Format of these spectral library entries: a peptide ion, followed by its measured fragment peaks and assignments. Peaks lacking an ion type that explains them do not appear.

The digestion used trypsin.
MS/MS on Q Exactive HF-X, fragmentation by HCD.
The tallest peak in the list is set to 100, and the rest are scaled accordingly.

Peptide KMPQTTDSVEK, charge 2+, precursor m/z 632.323
101.0727[3] [Q immonium] / 101.1089[3] [a1] / 104.0546[3] [M immonium] / 129.1040[100] [y1-H2O] / 130.0882[6] [y1-NH3] /
147.1144[10] [y1] / 198.1268[3] [PQ-CO internal] / 226.1217[9] [PQ internal] / 242.1382[3] [b2-H2O] / 258.1490[6] [y2-H2O] /
260.1469[15] [b2] / 276.1595[5] [y2] / 327.1699[3] [PQT internal] / 462.2603[9] [y4] / 493.7536[8] [y9-H2O++] /
494.2467[9] [y9-NH3++] / 502.7546[66] [y9++] / 543.2515[4] [PQTTD internal] / 568.2797[8] [y10++] / 630.2842[3] [PQTTDS internal] /
678.3423[4] [y6] / 779.3899[16] [y7] / 802.3888[4] [b7] / 890.4208[3] [y8-NH3] / 907.4523[5] [y8] /
986.4988[2] [y9-H2O] / 1004.5023[73] [y9] / 1117.5300[5] [b10] / 1135.5441[8] [y10]
Assignment confidence: confident, 99%

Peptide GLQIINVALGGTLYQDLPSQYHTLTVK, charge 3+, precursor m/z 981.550
101.0726[42] [Q immonium] / 136.0771[8] [Y immonium] / 143.1199[20] [a2] / 147.1143[9] [y1] / 171.1151[22] [b2] /
214.1205[7] [NV internal] / 214.1577[8] [LQ-CO internal] / 228.1365[6] [IN internal] / 242.1536[11] [LQ internal] / 285.1584[10] [NVA internal] /
299.1753[100] [b3] / 347.2329[14] [y3] / 384.2625[7] [a4] / 395.2314[7] [b4-NH3] / 398.2456[12] [INVA internal] /
412.2617[49] [b4] / 460.3152[5] [y4] / 497.3483[8] [a5] / 525.3489[14] [b5] / 561.3640[7] [y5] /
587.3240[13] [y10++] / 622.3675[11] [b6-NH3] / 698.4331[10] [y6] / 721.4373[11] [b7-NH3] / 738.4615[14] [b7] /
792.4642[6] [b8-NH3] / 809.4896[8] [b8] / 846.9301[9] [y14++] / 861.4863[9] [y7] / 1011.0385[18] [y18++] /
1011.5335[29] [y18++ iso1] / 1067.5757[16] [y19++] / 1076.5690[7] [y9] / 1094.5802[6] [y20-NH3++] / 1103.0992[23] [y20++] /
1152.6128[8] [y21++] / 1173.6414[80] [y10] / 1201.1298[6] [y22-NH3++] / 1209.6550[18] [y22++] / 1257.6703[5] [y23-NH3++] /
1266.2040[16] [y23++] / 1286.7321[16] [y11] / 1401.7557[17] [y12] / 1512.7572[7] [y13-NH3] / 1529.8252[13] [y13] /
1692.8934[11] [y14]
Assignment confidence: confident, 99%

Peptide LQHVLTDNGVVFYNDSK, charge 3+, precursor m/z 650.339
110.0730[100] [H immonium] / 120.0826[11] [F immonium] / 129.1041[17] [y1-H2O] / 130.0881[9] [y1-NH3] / 136.0775[7] [Y immonium] /
147.1147[21] [y1] / 216.1370[7] [y2-H2O] / 234.1480[37] [y2] / 379.2143[5] [b3] / 463.2226[6] [y4] /
478.2831[5] [b4] / 489.7618[5] [b9++] / 626.2855[15] [y5] / 872.4255[24] [y7] / 978.5132[16] [b9] /
1077.5797[5] [b10]
Assignment confidence: confident, 99%